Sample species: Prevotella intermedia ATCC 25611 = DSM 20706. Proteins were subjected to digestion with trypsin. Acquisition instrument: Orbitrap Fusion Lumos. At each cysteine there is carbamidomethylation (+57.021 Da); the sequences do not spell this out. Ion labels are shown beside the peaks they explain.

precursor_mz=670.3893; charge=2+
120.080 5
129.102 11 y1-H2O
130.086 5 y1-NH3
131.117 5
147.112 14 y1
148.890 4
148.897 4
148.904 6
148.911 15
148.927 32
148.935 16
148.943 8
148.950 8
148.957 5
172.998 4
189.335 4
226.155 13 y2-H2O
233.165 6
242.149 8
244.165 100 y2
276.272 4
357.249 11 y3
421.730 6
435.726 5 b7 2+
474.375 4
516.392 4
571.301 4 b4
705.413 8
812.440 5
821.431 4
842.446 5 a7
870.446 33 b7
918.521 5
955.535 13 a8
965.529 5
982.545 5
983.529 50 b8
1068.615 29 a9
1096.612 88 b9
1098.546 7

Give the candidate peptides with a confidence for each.
IWRDEAVILPK
How sure: secure, 99%

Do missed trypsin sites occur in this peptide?
1, located after R3.

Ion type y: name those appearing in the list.
y1, y2 and y3.

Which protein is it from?
Transporter (CLI71_10320, A0A246EYC0), residues 234 to 244; number of other genes with the same peptide: 6.